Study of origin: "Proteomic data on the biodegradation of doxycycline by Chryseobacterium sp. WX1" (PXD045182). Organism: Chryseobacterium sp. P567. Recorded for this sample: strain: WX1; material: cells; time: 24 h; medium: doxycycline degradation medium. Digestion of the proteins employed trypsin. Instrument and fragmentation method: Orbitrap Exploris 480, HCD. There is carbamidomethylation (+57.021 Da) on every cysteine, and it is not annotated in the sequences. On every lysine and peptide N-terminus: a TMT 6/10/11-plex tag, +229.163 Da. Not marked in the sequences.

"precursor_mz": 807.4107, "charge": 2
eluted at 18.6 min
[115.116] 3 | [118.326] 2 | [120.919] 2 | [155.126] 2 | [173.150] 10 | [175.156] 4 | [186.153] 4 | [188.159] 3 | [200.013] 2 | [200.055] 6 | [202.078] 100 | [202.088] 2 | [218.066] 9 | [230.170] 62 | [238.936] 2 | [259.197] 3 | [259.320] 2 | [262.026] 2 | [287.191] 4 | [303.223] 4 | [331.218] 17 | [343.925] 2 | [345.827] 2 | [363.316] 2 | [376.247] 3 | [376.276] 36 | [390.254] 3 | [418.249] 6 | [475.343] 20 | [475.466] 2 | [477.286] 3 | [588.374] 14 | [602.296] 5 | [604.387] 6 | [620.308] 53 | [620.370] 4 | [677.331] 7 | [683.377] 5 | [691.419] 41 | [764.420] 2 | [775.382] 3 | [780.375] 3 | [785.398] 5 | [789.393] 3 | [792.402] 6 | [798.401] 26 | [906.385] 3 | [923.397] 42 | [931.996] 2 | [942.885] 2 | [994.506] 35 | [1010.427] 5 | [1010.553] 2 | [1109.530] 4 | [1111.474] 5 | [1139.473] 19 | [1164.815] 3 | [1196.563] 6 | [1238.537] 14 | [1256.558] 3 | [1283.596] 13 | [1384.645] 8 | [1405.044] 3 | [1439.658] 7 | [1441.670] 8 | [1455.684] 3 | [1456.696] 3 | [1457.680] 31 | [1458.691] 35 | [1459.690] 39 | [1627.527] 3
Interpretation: TSSDGMN(deam)SEVK
Probability correct: 0.99
Could also be: none
Elemental formula: C60[13C]8H114N14[15N]2O26S
Error: +3.0 ppm
Intensity explained: 53%
Cleavages seen: 9 of 10
Neutral mass: 1612.807 Da
Identified fragments: 230.170 is intact tag | 303.223 is a1 | 331.218 is b1 | 376.276 is y1 | 390.254 is a2 | 418.249 is b2 | 475.343 is y2 | 477.286 is a3 | 602.296 is b4-H2O | 604.387 is y3 | 620.308 is b4 | 677.331 is b5 | 691.419 is y4 | 798.401 is precursor-H2O(2+) | 923.397 is b7 | 994.506 is y7 | 1010.427 is b8 | 1109.530 is y8 | 1111.474 is a9 | 1139.473 is b9 | 1196.563 is y9 | 1238.537 is b10 | 1283.596 is y10